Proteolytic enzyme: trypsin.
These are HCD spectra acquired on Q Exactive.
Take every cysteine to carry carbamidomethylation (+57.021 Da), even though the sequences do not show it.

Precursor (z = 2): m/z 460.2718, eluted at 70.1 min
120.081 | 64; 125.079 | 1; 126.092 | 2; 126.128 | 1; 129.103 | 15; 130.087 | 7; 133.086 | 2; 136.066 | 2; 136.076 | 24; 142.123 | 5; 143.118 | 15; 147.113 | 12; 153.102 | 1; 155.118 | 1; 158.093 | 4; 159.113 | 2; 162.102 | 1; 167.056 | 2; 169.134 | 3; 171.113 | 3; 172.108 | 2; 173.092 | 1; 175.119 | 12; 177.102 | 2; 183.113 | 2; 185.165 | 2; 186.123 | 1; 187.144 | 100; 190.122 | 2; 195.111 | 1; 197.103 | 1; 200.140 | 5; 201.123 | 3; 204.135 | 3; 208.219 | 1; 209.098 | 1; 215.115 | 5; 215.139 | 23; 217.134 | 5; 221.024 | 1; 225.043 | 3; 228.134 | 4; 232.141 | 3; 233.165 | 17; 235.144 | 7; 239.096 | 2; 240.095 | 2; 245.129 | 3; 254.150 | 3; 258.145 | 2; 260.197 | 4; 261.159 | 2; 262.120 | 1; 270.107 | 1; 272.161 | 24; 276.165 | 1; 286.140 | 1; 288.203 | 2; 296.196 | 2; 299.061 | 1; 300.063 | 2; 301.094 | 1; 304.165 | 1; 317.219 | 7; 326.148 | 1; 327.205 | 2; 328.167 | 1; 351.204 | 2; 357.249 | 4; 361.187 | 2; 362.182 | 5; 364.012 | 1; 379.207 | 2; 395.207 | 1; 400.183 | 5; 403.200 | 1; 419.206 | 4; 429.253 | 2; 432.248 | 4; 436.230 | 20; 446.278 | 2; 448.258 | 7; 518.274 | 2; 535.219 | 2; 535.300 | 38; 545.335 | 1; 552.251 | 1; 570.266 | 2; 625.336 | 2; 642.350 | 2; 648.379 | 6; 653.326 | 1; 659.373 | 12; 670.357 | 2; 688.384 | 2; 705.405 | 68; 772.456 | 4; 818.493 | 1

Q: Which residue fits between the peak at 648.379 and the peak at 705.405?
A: The gap is 57.026, which matches glycine (G), residue mass 57.021.

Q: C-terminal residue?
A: Arginine, symbol R.

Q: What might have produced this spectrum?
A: TLGIVGFGR
Est. probability: 0.99

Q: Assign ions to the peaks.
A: {"175.119": "y1", "232.141": "y2", "379.207": "y3", "436.230": "y4", "535.300": "y5", "648.379": "y6", "705.405": "y7", "818.493": "y8", "215.139": "b2", "272.161": "b3", "158.093": "y1-NH3", "215.115": "y2-NH3", "362.182": "y3-NH3", "419.206": "y4-NH3", "518.274": "y5-NH3", "688.384": "y7-NH3", "254.150": "b3-H2O", "187.144": "a2", "143.118": "int LG-CO", "171.113": "int LG", "262.120": "int GFG", "304.165": "int VGF", "327.205": "int GIVG", "361.187": "int VGFG", "120.081": "F immonium"}